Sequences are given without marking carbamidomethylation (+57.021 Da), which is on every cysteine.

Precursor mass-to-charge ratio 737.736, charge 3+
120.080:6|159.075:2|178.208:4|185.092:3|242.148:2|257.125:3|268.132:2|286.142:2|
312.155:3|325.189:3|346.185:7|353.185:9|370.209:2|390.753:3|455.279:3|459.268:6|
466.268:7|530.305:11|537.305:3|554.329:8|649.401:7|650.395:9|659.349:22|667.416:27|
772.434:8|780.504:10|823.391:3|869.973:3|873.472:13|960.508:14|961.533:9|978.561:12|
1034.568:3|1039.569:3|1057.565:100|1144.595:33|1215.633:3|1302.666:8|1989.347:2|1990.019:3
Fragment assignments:
346.185: y3 +GNR
459.268: y4 +L
530.305: y5 +A
659.349: y6 +E
772.434: y7 +L
873.472: y8 +T
960.508: y9 +S
1057.565: y10 +P
1144.595: y11 +S
1215.633: y12 +A
1302.666: y13 +S
257.125: b2 +QQ
370.209: b3 +L
554.329: b5 +IA
667.416: b6 +L
780.504: b7 +L
353.185: b3-NH3
466.268: b4-NH3
537.305: b5-NH3
649.401: b6-H2O
978.561: b9-H2O
159.075: SA internal
185.092: SP internal
242.148: QL internal
268.132: PST-H2O internal
286.142: PST internal
Call: QQLIALLESASPSTLEALGNR 0.99
Modified residues: none | Chemical formula: C95H163N27O33 | Cleavages seen: 16 of 20 | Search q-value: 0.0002 | Observed mass: 2210.186 Da | Residues the ladder does not order: I4-A5, G19-R21

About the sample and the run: The study's record names Spodoptera frugiperda and Trichoplusia ni. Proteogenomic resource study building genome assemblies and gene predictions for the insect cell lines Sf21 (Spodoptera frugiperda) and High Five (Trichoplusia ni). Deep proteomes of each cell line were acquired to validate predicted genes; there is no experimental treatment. Experimental condition: strain: High Five; material: cells; extract: tryptic peptides, high pH reversed-phase prefractionated; method: MaxQuant Andromeda peak list, HCD FTMS. Protein cleavage by trypsin. These are deconvoluted peaks, so an ion of higher charge, the precursor included, can appear at its 1+ m/z.